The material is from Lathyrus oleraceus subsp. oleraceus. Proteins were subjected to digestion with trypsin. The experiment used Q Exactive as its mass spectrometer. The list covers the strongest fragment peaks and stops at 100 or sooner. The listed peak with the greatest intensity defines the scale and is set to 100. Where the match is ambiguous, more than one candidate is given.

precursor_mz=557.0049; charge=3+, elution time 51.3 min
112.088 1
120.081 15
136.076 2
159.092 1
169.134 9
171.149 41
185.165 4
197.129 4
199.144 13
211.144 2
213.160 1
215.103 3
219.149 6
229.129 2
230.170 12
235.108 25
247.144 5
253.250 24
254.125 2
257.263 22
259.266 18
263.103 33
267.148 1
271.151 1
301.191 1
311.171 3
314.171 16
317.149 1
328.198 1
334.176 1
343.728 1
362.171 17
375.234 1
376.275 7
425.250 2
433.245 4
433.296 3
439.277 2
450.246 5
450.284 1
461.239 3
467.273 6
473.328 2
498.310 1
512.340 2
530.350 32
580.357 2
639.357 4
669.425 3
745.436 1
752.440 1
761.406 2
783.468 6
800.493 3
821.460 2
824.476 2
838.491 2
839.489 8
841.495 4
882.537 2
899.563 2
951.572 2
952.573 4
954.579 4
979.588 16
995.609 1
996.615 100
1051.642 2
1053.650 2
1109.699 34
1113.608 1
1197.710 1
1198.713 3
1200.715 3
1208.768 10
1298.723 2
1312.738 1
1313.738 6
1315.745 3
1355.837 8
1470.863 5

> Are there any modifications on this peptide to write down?
Yes; a TMT 6/10/11-plex tag on K13.

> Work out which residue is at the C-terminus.
That is lysine (K).

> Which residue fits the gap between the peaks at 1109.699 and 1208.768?
The match is valine (V): gap 99.069, residue mass 99.068.

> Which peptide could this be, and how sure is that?
VVDFVIPVNRPGK(tmt)
How sure: almost certain
Alternatives: none close

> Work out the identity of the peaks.
y1 at 376.275 | y2 at 433.296 | y3 at 530.350 | y4++ at 343.728 | y5 at 800.493 | y6 at 899.563 | y6++ at 450.284 | y7 at 996.615 | y8 at 1109.699 | y9 at 1208.768 | y10 at 1355.837 | y11 at 1470.863 | b2 at 199.144 | b3 at 314.171 | b4 at 461.239 | y3-H2O at 512.340 | y4-NH3 at 669.425 | y5-NH3 at 783.468 | y6-NH3 at 882.537 | y7-NH3 at 979.588 | b7-H2O at 752.440 | a2 at 171.149 | a4 at 433.245 | PV-CO internal at 169.134 | VI-CO internal at 185.165 | PV internal at 197.129 | IP internal at 211.144 | VI internal at 213.160 | VD internal at 215.103 | FV-CO internal at 219.149 | DF-CO internal at 235.108 | FV internal at 247.144 | DF internal at 263.103 | NR internal at 271.151 | PVN internal at 311.171 | VDF internal at 362.171 | PVNR internal at 467.273 | imm(R-NH3) at 112.088 | imm(F) at 120.081 | intact tag at 230.170